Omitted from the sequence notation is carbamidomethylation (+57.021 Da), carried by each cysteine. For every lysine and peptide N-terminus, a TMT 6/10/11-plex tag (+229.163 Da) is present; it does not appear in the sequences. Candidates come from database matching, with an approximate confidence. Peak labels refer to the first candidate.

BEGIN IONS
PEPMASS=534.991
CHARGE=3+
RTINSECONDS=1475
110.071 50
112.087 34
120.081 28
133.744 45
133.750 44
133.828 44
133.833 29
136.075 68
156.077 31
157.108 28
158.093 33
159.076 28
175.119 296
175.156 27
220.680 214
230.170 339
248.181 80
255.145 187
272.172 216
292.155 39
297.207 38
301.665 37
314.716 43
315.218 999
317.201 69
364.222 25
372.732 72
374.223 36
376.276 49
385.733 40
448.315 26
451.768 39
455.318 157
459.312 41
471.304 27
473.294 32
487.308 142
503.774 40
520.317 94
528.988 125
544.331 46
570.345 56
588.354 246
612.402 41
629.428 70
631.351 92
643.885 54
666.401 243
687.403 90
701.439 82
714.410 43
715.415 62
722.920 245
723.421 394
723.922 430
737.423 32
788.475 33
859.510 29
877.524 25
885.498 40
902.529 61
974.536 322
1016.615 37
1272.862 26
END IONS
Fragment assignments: 175.12 (y1+), 272.17 (y2+), 629.43 (y3+), 315.22 (y3++), 372.73 (y4++), 902.53 (y6+), 451.77 (y6++), 643.89 (y10++), 317.20 (b1+), 374.22 (b2+), 487.31 (b3+), 588.35 (b4+), 701.44 (b5+), 788.48 (b6+), 859.51 (b7+), 974.54 (b8+), 666.40 (b9++), 157.11 (y1-H2O+), 158.09 (y1-NH3+), 255.15 (y2-NH3+), 612.40 (y3-NH3+), 364.22 (y4-NH3++), 885.50 (y6-NH3+), 570.35 (b4-H2O+), 459.31 (a3+), 528.99 (p-H2O+++), 159.08 (internal SA), 455.32 (internal KP), 473.29 (internal DK), 544.33 (internal ADK), 112.09 (Imm-R-NH3), 230.17 (intact tag)
Best hit: SGLTISADKPR, confident, 99%
Modifications: only the fixed ones
Formula: C64[13C]8H125N17[15N]2O21
Share of listed intensity explained: 62%
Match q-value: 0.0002
Protein: Uncharacterized protein (E8L03_00325, A0ABX6NA38)
Species: Oceanidesulfovibrio marinus
Neutral mass: 1601.951 Da

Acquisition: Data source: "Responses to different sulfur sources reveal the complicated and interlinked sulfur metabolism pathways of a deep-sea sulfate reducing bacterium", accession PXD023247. Organism of origin: Oceanidesulfovibrio marinus. Conditions of this sample: run type: fraction series; strain: CS1; material: cells. Digest: trypsin. MS/MS on Q Exactive Plus, fragmentation by HCD.